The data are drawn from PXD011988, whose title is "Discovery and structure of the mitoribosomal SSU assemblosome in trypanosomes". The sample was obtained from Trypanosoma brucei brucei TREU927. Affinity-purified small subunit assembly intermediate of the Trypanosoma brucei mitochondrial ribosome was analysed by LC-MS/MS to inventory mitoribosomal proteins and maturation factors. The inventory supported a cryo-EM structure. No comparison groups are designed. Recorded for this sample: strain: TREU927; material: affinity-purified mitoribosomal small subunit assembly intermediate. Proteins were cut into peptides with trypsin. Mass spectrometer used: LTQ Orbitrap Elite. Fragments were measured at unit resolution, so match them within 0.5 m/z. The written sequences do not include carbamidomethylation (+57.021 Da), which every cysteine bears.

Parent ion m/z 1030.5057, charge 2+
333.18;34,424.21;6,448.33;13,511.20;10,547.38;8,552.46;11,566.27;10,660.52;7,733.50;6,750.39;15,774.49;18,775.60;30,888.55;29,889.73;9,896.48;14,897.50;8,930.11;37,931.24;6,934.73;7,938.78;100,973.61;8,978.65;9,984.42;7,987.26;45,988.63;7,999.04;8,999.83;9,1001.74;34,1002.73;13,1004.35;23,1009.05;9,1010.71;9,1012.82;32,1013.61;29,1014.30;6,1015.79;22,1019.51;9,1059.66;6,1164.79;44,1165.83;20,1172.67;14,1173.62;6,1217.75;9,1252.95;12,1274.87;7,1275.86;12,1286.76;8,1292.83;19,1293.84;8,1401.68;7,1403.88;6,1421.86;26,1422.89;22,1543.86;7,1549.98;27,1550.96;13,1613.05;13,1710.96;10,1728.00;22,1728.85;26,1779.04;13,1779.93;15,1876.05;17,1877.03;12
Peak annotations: y3 at 333.18, y4 at 448.33, b5 at 511.20, y5 at 547.38, y6 at 660.52, b7-H2O at 750.39, y7 at 774.49, y13++ at 775.60, y8 at 888.55, y8 iso1 at 889.73, b8 at 896.48, b8 iso1 at 897.50, b17-H2O++ at 934.73, y16++ at 938.78, y17++ at 987.26, y9 at 1001.74, y9 iso1 at 1002.73, b9 at 1059.66, y10 at 1164.79, y10 iso1 at 1165.83, b10 at 1172.67, b10 iso1 at 1173.62, y11-H2O at 1274.87, y11-NH3 at 1275.86, b11 at 1286.76, y11 at 1292.83, y11 iso1 at 1293.84, y12-H2O at 1403.88, y12 at 1421.86, y12 iso1 at 1422.89, y13 at 1549.98, y13 iso1 at 1550.96, b14 at 1613.05, b15-NH3 at 1710.96, b15 at 1728.00, b15 iso1 at 1728.85, y15 at 1779.04, y15 iso1 at 1779.93, y16 at 1876.05, y16 iso1 at 1877.03
Potential peptides:
1. SPPNDKEQYLNNLVDTGR - confident
Calculated mass: 2058.9970 Da | Share of listed intensity explained: 72% | Bonds covered: 14 of 17 | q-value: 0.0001 | Protein: RNA helicase (Tb04.2H8.840, Q583X9) | Residues: 1386-1403 | Neutral mass: 2058.997 Da | Order not fixed by the main ion series: N4-D5, T16-R18